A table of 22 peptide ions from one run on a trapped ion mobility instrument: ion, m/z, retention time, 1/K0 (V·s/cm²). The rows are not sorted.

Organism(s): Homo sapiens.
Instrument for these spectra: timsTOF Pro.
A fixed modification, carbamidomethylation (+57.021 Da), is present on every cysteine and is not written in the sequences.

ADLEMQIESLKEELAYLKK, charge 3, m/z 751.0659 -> 1/K0 1.005, RT 37.8 min
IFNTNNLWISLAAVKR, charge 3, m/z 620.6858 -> 1/K0 0.907, RT 35.6 min
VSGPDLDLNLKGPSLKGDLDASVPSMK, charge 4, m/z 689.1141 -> 1/K0 0.944, RT 29.8 min
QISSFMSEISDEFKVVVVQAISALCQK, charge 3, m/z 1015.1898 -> 1/K0 1.086, RT 47.5 min
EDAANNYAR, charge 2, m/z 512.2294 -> 1/K0 0.852, RT 6.8 min
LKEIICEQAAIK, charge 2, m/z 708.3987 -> 1/K0 1.034, RT 16.2 min
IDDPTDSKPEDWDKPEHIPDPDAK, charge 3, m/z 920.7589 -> 1/K0 0.972, RT 18.7 min
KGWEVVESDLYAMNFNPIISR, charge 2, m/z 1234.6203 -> 1/K0 1.272, RT 38.4 min
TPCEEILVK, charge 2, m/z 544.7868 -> 1/K0 0.888, RT 15.9 min
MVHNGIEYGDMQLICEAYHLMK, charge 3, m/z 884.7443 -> 1/K0 1.138, RT 37.2 min
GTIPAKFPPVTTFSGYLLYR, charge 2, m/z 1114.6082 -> 1/K0 1.266, RT 37.0 min
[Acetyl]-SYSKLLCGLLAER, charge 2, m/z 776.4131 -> 1/K0 1.073, RT 35.5 min
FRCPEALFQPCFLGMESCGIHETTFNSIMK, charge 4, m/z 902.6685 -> 1/K0 1.075, RT 29.9 min
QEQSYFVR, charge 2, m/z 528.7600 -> 1/K0 0.886, RT 13.2 min
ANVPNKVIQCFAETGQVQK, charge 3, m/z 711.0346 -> 1/K0 0.975, RT 23.6 min
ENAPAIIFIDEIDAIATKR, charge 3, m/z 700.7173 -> 1/K0 0.958, RT 46.4 min
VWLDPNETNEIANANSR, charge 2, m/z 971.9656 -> 1/K0 1.142, RT 24.0 min
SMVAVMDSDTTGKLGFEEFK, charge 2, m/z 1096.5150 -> 1/K0 1.248, RT 29.8 min
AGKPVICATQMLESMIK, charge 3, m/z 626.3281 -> 1/K0 0.894, RT 35.3 min
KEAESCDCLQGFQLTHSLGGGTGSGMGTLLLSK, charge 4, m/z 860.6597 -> 1/K0 1.085, RT 31.3 min
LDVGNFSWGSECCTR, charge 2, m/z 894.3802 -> 1/K0 1.082, RT 27.0 min
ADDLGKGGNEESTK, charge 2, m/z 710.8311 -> 1/K0 0.985, RT 6.0 min